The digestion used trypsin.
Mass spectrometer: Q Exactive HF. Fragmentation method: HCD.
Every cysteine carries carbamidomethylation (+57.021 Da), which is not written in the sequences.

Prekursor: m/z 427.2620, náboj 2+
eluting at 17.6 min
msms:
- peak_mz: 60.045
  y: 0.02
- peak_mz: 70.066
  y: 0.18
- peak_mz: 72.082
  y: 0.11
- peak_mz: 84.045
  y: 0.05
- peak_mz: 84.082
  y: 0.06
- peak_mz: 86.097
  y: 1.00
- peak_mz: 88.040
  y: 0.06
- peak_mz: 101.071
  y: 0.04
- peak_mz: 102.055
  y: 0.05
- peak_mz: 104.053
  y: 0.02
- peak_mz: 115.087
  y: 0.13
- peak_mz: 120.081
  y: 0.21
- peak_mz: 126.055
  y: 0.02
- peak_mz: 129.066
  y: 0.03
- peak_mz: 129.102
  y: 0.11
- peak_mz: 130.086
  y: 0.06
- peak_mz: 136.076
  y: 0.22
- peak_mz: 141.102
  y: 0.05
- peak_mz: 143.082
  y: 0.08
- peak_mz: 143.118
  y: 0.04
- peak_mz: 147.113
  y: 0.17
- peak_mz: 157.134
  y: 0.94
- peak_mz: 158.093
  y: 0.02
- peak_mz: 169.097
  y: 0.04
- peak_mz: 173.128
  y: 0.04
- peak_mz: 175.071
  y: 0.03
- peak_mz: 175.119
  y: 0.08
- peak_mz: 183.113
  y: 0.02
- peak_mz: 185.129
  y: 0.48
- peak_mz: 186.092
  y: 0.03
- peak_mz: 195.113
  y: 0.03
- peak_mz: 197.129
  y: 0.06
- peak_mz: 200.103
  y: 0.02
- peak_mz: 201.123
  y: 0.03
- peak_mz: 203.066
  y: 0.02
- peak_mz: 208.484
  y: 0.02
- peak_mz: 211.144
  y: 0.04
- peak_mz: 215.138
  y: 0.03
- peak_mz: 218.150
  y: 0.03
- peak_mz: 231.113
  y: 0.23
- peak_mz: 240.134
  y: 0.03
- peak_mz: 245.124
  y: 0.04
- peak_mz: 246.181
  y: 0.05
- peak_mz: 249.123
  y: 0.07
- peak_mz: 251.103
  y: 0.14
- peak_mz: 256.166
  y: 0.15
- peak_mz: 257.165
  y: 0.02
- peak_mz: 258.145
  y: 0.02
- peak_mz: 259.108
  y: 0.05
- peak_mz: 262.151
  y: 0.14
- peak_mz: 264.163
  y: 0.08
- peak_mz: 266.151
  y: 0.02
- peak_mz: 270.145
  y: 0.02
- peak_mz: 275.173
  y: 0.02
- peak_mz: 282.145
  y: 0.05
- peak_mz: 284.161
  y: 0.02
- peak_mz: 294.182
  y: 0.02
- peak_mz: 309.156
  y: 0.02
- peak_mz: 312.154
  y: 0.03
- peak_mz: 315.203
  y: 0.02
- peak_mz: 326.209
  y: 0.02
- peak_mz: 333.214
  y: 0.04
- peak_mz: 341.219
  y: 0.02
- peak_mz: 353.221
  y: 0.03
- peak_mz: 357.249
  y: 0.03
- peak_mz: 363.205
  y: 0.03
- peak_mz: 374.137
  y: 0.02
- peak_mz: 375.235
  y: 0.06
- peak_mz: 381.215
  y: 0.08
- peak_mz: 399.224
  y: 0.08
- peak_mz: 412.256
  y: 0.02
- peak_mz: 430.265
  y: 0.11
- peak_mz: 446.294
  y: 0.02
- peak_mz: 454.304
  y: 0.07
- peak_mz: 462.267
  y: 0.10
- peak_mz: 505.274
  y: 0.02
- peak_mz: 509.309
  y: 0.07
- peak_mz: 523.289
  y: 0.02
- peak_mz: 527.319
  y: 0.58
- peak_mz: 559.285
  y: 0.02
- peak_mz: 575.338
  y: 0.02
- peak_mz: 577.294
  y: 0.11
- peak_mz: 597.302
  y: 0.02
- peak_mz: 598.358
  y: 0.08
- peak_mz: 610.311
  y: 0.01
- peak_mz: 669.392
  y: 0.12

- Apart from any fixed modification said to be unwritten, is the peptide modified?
  No, nothing to report.

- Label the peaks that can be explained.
  60.045 -> imm(S); 70.066 -> imm(P); 72.082 -> imm(V); 84.082 -> imm(K-NH3); 86.097 -> imm(L/I); 115.087 -> internal AA-CO; 129.102 -> y1-H2O; 130.086 -> y1-NH3; 141.102 -> internal AP-CO; 143.082 -> internal AA; 147.113 -> y1; 157.134 -> a2; 169.097 -> internal AP; 185.129 -> b2; 195.113 -> internal PP; 240.134 -> internal AAP; 246.181 -> y2; 256.166 -> b3; 264.163 -> y5^2; 266.151 -> internal APP; 282.145 -> internal PPS; 284.161 -> internal PSV; 315.203 -> y3-H2O; 333.214 -> y3; 353.221 -> internal LAAP; 381.215 -> internal PPSV; 412.256 -> y4-H2O; 430.265 -> y4; 509.309 -> y5-H2O; 527.319 -> y5; 598.358 -> y6; 669.392 -> y7

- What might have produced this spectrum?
  ALAAPPSVK [confident]